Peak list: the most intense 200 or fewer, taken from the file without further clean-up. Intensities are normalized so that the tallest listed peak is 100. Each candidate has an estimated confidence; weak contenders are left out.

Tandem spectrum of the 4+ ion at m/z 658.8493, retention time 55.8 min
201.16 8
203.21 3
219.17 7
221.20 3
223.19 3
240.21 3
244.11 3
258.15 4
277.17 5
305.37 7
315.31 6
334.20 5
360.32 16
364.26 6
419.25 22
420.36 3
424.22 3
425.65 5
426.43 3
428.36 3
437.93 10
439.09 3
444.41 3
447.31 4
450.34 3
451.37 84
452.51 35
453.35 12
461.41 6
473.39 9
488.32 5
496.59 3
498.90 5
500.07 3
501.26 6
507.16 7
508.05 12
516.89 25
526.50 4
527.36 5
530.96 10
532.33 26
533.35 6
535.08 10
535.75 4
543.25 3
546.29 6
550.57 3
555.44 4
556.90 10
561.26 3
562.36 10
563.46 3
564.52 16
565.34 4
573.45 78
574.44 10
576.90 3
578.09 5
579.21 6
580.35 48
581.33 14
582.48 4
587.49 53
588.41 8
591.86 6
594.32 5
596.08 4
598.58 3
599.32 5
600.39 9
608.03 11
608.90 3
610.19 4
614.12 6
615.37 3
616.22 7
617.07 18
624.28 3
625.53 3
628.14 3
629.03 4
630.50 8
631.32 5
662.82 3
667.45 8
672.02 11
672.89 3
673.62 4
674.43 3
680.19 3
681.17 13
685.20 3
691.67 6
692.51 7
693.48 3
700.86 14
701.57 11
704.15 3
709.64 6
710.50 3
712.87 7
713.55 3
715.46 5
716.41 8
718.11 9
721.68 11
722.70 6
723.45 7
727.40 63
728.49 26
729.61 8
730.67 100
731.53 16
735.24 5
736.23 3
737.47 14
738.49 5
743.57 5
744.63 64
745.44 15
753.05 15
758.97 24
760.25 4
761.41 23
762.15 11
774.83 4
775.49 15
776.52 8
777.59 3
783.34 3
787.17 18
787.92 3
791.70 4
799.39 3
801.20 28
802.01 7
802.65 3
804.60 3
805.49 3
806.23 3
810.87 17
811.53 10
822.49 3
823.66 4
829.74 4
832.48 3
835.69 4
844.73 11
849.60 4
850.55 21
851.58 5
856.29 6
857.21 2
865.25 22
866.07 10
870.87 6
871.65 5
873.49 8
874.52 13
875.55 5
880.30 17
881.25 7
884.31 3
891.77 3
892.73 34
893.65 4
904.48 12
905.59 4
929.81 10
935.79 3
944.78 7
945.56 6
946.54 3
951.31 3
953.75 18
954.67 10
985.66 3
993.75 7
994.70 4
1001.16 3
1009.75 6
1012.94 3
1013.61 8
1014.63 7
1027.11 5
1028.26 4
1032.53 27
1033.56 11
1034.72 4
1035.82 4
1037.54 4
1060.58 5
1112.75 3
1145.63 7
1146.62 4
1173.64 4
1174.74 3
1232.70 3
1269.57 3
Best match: (+304.21)-NLDQEQLSQVLDAM(+15.99)FEK(+304.21)
Assignment confidence: very strong, 99%
PTMs: an iTRAQ 8-plex tag on the N-terminus, oxidation on M14 and an iTRAQ 8-plex tag on K17 | Explained intensity: 51% | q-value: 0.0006 | Order not fixed by the main ion series: D3-Q4
Ions assigned: 730.67 b10^2+, 451.37 y1, 573.45 b7^2+, 744.63 y10^2+, 727.40 y3, 587.49 y7^2+, 580.35 y2, 452.51 y1 isotope, 801.20 y11^2+, 1032.53 b6, 532.33 b2, 728.49 y3 isotope, 865.25 y12^2+, 419.25 b1, 953.75 b14^2+, 617.07 b8^2+, 787.17 b11^2+, 880.30 b13^2+, 775.49 b4, 700.86 y9^2+, 581.33 y2 isotope, 874.52 y4, 681.17 b9^2+, 904.48 b5, 608.03 b8-H2O^2+, 672.02 b9-H2O^2+, 1033.56 b6 isotope, 844.73 b12^2+, 562.36 y2-H2O, 929.81 y13^2+, 530.96 y6^2+, 437.93 y4^2+, 473.39 y5^2+, 776.52 b4 isotope, 1145.63 b7, 533.35 b2 isotope, 875.55 y4 isotope, 1060.58 y6, 1173.64 y7, 905.59 b5 isotope, 1146.62 b7 isotope, 563.46 y2-H2O isotope, 420.36 b1 isotope, 1232.70 b8, 1174.74 y7 isotope

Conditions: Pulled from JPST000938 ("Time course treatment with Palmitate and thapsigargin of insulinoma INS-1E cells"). Organism: Rattus rattus. Sample conditions: material: INS-1E insulinoma cells; strain: INS-1E. Digestion of the proteins employed trypsin. Precursors were fragmented using CID; instrument: LTQ Orbitrap Velos. MS2 resolution: low (0.5 m/z tolerance).